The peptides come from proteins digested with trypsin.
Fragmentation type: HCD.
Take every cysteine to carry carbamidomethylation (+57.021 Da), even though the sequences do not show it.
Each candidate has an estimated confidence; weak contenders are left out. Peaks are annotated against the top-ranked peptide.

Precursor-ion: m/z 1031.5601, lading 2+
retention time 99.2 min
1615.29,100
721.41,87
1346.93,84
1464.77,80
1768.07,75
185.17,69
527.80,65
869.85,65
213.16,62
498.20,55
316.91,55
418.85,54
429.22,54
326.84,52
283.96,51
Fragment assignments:
721.41  y5+
213.16  b2+ +VL
185.17  a2+
Assignment: VLESDMGIGGVLGLLWFQK
Certainty: about even
Alternative assignments: none found